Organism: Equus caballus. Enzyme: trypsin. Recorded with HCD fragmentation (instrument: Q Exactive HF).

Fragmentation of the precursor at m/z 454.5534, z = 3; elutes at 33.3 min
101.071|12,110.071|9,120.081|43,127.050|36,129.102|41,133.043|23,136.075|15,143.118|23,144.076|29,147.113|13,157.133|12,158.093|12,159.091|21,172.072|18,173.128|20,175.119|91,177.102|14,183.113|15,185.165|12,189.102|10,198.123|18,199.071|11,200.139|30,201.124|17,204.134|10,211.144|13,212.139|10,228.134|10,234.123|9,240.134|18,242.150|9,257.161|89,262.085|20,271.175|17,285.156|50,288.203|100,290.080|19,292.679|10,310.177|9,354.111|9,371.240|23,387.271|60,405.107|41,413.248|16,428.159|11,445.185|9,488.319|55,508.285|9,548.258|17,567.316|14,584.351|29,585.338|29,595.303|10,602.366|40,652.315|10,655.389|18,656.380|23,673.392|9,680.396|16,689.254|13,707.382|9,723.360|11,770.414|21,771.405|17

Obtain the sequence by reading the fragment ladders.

The precursor appears at m/z 454.5534 with charge 3+; its neutral mass is 1360.638 Da.

y series read C-terminus first; origin at water plus a proton (19.018):
y1 175.119: +156.101 = R
y2 288.203: +113.084 = L/I
y3 387.271: +99.068 = V
y4 488.319: +101.048 = T
y5 602.366: +114.047 = N
y6 673.392: +71.026 = A
Last y ion to whole peptide (MH+): 688.25 = residues not identified by this step

The b ions, taken from the N-terminus, build up from a proton (1.007):
b1 172.072: +171.065 = N with the terminal +57.02
b2 285.156: +113.084 = L/I
b3 445.185: +160.029 = C(+57.02)
b5 689.254: +244.069 = a mass that would fit D + E, or M(+15.99) + P

Combined: [+57.0215]-NLC[+57.0215]<gap 244.069>ANTVLR. These steps give only the mass of each gap. I and L are not distinguished.

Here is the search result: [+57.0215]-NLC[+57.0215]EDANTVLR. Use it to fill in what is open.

ED accounts for the 244.069 gap (calc. 244.070).
The peptide's calculated mass is 1360.641 Da.

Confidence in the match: 0.90
Labelled peaks: 133.043: immonium C(cam); 144.076: a1; 158.093: y1-NH3; 172.072: b1; 173.128: internal-TV-CO; 175.119: y1; 183.113: internal-TV-H2O; 201.124: internal-TV; 257.161: a2; 262.085: internal-C[+57.0215]E-CO; 271.175: y2-NH3; 285.156: b2; 288.203: y2; 290.080: internal-C[+57.0215]E; 292.679: y5-H2O²⁺; 387.271: y3; 405.107: internal-C[+57.0215]ED; 428.159: b3-NH3; 445.185: b3; 488.319: y4; 584.351: y5-H2O; 585.338: y5-NH3; 602.366: y5; 655.389: y6-H2O; 673.392: y6; 689.254: b5; 770.414: y7-H2O; 771.405: y7-NH3